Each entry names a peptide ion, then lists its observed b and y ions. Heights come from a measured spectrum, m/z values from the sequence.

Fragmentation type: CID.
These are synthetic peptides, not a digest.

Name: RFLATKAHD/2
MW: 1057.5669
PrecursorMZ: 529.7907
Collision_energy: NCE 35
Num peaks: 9
271.104 6 y2
342.141 5 y3
417.261 3 b3
451.740 12 y8(2+)
463.272 100 b8(2+)
470.236 2 y4
717.441 9 b6
788.478 12 b7
902.473 2 y8

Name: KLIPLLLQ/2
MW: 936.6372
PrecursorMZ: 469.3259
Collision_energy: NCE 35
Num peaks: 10
242.186 54 b2
260.160 27 y2
339.749 19 b6(2+)
355.270 4 b3
373.245 83 y3
452.323 22 b4
486.329 14 y4
565.407 100 b5
678.491 52 b6
696.465 50 y6

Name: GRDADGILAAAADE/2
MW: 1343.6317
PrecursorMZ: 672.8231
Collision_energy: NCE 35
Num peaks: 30
214.130 2 b2
263.087 30 y2
329.157 11 b3
334.124 21 y3
343.167 2 b7(2+)
399.709 2 b8(2+)
400.194 11 b4
405.162 32 y4
435.227 6 b9(2+)
470.746 16 b10(2+)
476.199 34 y5
506.265 47 b11(2+)
515.221 17 b5
541.783 27 b12(2+)
547.236 34 y6
572.242 7 b6
599.297 57 b13(2+)
644.312 100 y13(2+)
660.320 27 y7
685.326 49 b7
773.404 2 y8
798.410 58 b8
830.425 11 y9
869.448 87 b9
940.485 93 b10
945.452 2 y10
1011.522 70 b11
1016.490 1 y11
1082.559 40 b12
1197.586 3 b13

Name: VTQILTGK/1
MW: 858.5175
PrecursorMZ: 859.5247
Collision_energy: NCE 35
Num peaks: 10
305.182 58 y3
329.182 49 b3
418.266 100 y4
442.266 82 b4
531.350 66 y5
555.350 67 b5
656.398 48 b6
659.409 39 y6
713.419 39 b7
760.456 17 y7

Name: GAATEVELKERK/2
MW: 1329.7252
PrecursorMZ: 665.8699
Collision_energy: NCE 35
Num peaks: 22
301.151 2 b4
303.214 8 y2
430.193 3 b5
432.257 11 y3
451.277 3 y7(2+)
515.798 2 y8(2+)
529.262 4 b6
560.352 13 y4
566.322 18 y9(2+)
592.817 43 b11(2+)
601.841 100 y10(2+)
658.304 3 b7
673.436 11 y5
771.388 4 b8
802.478 23 y6
899.483 3 b9
901.547 21 y7
1028.526 10 b10
1030.589 8 y8
1131.637 4 y9
1184.627 4 b11
1202.674 4 y10

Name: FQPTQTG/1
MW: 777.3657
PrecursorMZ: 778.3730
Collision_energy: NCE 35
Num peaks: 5
276.134 2 b2
503.246 100 y5
602.293 18 b5
631.305 1 y6
703.341 15 b6

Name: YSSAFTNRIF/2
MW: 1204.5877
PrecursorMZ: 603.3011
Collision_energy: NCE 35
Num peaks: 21
251.103 17 b2
279.170 10 y2
338.135 4 b3
399.219 6 y6(2+)
409.172 8 b4
435.271 8 y3
464.220 44 b8(2+)
478.253 9 y8(2+)
520.762 100 b9(2+)
521.769 37 y9(2+)
549.314 36 y4
556.240 15 b5
650.362 79 y5
657.288 4 b6
771.331 1 b7
797.430 74 y6
868.468 19 y7
927.432 31 b8
955.500 40 y8
1040.516 27 b9
1042.532 6 y9

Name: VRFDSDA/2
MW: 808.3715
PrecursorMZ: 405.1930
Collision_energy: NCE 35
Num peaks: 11
205.082 13 y2
256.177 17 b2
259.640 1 b4(2+)
292.114 8 y3
355.659 6 y6(2+)
360.669 100 b6(2+)
518.272 17 b4
554.209 11 y5
605.304 28 b5
710.310 2 y6
720.331 96 b6

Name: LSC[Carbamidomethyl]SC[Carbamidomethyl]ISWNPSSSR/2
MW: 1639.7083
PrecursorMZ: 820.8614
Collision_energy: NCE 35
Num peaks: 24
262.151 2 y2
349.183 5 y3
361.154 2 b3
436.215 3 y4
448.186 2 b4
517.257 2 y9(2+)
533.268 97 y5
608.217 8 b5
647.311 82 y6
721.301 38 b6
764.319 5 y13(2+)
808.333 5 b7
833.390 32 y7
920.422 100 y8
994.412 17 b8
1033.506 24 y9
1108.455 32 b9
1193.537 13 y10
1205.508 2 b10
1280.569 12 y11
1292.540 3 b11
1379.572 3 b12
1440.599 1 y12
1466.604 2 b13

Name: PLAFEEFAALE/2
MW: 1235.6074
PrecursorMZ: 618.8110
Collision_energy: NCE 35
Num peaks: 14
211.144 3 b2
261.145 28 y2
332.182 6 y3
403.219 15 y4
429.250 3 b4
550.287 16 y5
558.292 10 b5
679.330 4 y6
687.335 16 b6
808.372 3 y7
834.403 21 b7
905.440 21 b8
976.477 100 b9
1089.562 76 b10